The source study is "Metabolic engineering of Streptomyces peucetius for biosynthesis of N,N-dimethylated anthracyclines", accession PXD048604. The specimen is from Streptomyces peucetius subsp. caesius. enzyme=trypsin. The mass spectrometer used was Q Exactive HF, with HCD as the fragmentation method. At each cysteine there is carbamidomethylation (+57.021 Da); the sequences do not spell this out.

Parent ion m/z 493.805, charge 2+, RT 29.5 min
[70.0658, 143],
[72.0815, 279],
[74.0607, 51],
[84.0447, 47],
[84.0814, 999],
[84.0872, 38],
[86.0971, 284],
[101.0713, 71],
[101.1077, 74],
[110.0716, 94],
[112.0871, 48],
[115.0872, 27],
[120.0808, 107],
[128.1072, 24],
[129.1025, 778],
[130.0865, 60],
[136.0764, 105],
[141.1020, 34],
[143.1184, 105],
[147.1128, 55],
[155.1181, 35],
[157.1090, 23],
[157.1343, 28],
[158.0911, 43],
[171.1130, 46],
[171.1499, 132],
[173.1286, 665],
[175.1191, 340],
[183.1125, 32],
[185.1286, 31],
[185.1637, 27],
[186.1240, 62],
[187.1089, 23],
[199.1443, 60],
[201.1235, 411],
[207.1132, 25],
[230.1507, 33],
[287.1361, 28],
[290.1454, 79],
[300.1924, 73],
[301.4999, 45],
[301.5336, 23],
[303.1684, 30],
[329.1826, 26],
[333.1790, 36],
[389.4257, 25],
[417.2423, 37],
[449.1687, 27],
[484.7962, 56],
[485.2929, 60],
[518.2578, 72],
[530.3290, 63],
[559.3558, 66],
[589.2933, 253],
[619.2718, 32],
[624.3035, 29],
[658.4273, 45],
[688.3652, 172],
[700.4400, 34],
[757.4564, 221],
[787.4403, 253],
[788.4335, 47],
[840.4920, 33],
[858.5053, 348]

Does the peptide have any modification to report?
No, none.

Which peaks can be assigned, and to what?
| m/z | ion |
|---|---|
| 175.1191 | y1 +R |
| 417.2423 | y3 +LE |
| 530.3290 | y4 +L |
| 700.4400 | y6 +GI |
| 757.4564 | y7 +G |
| 858.5053 | y8 +T |
| 230.1507 | b2 +KT |
| 157.1090 | y1-H2O |
| 158.0911 | y1-NH3 |
| 287.1361 | y2-NH3 |
| 840.4920 | y8-H2O |
| 101.1077 | a1 |
| 484.7962 | p-H2O++ |
| 485.2929 | p-NH3++ |
| 329.1826 | internal-TGGI |
| 74.0607 | imm. T |
| 84.0447 | imm. E-H2O |
| 84.0814 | imm. K-NH3 |
| 86.0971 | imm. L/I |
| 112.0871 | imm. R-NH3 |

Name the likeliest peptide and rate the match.
KTGGILLER, probability 99%
Another precursor seems to contribute: TVVVAVEDR [z=2] - b2 201.1235, y2 290.1454, b3 300.1924, y4 518.2578, y5 589.2933, y6 688.3652